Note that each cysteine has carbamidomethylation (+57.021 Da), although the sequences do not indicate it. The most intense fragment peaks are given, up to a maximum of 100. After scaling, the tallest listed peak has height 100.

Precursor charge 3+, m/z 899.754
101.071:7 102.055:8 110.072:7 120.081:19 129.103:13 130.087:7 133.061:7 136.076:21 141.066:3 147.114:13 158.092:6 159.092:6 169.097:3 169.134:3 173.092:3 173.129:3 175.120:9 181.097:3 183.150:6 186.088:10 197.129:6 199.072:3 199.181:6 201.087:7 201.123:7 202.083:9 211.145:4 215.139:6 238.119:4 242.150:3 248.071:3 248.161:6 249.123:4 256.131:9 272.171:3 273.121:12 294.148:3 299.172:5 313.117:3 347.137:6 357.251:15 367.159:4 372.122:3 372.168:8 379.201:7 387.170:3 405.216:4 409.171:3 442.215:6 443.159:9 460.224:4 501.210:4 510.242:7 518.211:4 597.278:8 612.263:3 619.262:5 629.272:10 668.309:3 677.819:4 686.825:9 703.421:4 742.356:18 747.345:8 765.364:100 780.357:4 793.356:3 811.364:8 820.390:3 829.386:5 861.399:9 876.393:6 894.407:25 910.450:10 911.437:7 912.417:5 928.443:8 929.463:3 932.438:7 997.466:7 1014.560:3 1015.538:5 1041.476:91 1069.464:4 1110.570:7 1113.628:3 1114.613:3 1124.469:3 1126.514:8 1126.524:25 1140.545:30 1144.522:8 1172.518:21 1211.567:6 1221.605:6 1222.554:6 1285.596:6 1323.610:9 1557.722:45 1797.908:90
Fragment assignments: {"101.071": "immonium Q", "102.055": "immonium E", "110.072": "immonium H", "120.081": "immonium F", "129.103": "y1-H2O", "130.087": "y1-NH3", "136.076": "immonium Y", "147.114": "y1", "158.092": "int NA-CO", "169.097": "int PA", "173.129": "int LS-CO", "181.097": "y3-H2O++", "186.088": "int NA", "201.123": "int LS", "238.119": "int PAS-H2O", "242.150": "int QL", "248.161": "y2", "256.131": "int PAS", "372.168": "b3", "379.201": "y3", "387.170": "int PASM", "501.210": "b4", "510.242": "y4", "518.211": "int PASMM", "597.278": "y5", "619.262": "int PASMMT", "629.272": "b5", "668.309": "y6", "677.819": "b12-H2O++", "686.825": "b12++", "742.356": "b6", "765.364": "y7", "820.390": "b15-NH3++", "829.386": "b7", "876.393": "y8-H2O", "894.407": "y8", "910.450": "b8-H2O", "911.437": "b8-NH3", "997.466": "b9-H2O", "1041.476": "y9", "1126.514": "b10-H2O", "1140.545": "y10", "1144.522": "b10", "1557.722": "b14"}
Match: AYHEQLSVSEIS(fo)NAVFEPASMMTK
Estimated probability: 0.50
Next best: AYHEQLSVS(fo)EISNAVFEPASMMTK, 0.30
Same sequence; the site is what is uncertain.
Observed mass: 2696.240 Da

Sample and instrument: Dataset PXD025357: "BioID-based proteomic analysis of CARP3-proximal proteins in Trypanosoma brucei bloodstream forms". In terms of species, the sample is from Trypanosoma brucei. The sample: material: cells; time: bloodstream form. Digest: trypsin. Data acquired on Q Exactive. Note that fragments of known charge are reported as if singly charged.